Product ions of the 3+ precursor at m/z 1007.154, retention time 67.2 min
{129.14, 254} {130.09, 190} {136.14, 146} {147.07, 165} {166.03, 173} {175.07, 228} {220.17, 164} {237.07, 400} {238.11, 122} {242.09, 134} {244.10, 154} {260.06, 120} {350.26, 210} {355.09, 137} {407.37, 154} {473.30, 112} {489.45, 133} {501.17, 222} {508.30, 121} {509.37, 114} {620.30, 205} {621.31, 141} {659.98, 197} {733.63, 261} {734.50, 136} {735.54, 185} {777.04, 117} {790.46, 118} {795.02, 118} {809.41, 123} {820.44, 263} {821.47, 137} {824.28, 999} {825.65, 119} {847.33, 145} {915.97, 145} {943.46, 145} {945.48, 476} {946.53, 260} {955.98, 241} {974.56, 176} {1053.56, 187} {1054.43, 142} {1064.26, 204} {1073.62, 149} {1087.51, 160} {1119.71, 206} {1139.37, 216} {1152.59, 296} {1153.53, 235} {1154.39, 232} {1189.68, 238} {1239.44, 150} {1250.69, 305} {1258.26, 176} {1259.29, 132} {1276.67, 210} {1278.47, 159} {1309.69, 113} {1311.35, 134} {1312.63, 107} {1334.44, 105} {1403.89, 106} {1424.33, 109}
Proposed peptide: ATSINLDHNSVSSSSENSDEPLNLTFIK, near certain, 99%
Modifications: none; Theoretical neutral mass: 3018.4418 Da; Explained intensity: 32%; Observed mass: 3018.440 Da
Peak identities: {"y8+": 945.48, "b11+": 1152.59, "y8+ iso1": 946.53, "y1-H2O+": 129.14, "y10+": 1189.68, "b11+ iso1": 1153.53, "y11+": 1276.67, "b12++": 620.30, "b10+": 1053.56, "y6+": 735.54, "y23-H2O++": 1258.26, "y1+": 147.07, "y3+": 407.37, "b18++": 915.97, "y15++": 847.33, "b10+ iso1": 1054.43, "y4+": 508.30, "b3+": 260.06, "y8++": 473.30, "y26++": 1424.33}

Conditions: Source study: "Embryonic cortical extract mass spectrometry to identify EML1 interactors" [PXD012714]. The sample derives from Mus musculus. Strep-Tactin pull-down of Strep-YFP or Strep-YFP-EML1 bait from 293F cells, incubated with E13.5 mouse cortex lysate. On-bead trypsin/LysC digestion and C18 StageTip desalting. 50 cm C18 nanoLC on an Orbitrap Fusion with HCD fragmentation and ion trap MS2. Experimental condition: strain: Swiss; material: embryonic cerebral cortex lysate; time: embryonic day 13.5; extract: Strep-Tactin pull-down, on-bead tryptic digest. The proteins underwent trypsin digestion. MS instrument: Orbitrap Fusion | fragmentation: HCD. The fragment scans are low resolution (about ±0.5 m/z).